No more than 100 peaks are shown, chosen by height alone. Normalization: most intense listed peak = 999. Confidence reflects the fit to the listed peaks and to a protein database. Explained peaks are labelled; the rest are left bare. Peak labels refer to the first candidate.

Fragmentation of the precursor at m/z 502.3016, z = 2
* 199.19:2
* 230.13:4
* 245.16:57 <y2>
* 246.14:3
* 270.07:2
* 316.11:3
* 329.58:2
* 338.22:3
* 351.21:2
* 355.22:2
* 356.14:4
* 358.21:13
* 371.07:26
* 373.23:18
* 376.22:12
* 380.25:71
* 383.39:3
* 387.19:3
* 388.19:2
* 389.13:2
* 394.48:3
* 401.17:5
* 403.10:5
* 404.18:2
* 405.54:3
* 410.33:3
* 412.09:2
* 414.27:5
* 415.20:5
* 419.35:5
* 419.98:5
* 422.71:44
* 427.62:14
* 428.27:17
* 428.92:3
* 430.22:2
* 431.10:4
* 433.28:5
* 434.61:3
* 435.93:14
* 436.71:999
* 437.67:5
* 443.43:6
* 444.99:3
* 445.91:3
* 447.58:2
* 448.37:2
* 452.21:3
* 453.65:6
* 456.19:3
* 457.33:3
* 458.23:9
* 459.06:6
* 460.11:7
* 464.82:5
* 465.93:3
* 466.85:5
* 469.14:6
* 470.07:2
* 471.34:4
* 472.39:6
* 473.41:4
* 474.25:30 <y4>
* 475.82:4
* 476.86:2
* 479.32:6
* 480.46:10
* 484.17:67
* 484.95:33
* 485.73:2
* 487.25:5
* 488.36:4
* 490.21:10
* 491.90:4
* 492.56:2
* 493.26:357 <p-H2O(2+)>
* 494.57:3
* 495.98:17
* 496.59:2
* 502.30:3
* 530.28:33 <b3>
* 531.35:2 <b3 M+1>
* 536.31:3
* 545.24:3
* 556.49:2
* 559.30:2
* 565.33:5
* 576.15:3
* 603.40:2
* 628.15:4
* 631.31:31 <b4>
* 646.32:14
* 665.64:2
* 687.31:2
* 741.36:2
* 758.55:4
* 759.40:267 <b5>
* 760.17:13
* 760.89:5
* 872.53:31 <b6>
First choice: [+229.1629]-QTATQLL (prob. 0.99)
Calculated monoisotopic mass: 1002.5913 Da | Matched intensity: 33% | Cleavages seen: 4 of 6 | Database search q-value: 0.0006 | Precursor neutral mass: 1002.589 Da

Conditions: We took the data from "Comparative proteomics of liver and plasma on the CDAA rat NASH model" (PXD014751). Material from Rattus norvegicus was analysed. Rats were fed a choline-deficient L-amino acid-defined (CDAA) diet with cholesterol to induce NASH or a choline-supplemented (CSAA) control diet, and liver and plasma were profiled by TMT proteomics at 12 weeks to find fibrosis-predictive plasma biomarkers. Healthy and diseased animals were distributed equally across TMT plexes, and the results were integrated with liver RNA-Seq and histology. Sample conditions: strain: Han Wistar (RjHan:WI); time: 12 weeks on diet; diet: CDAA and CSAA animals mixed in one TMT plex. Enzymatic digestion was performed using trypsin. Run on Orbitrap Fusion Lumos, fragmented with CID. Low-resolution MS/MS; allow 0.5 m/z on fragment masses.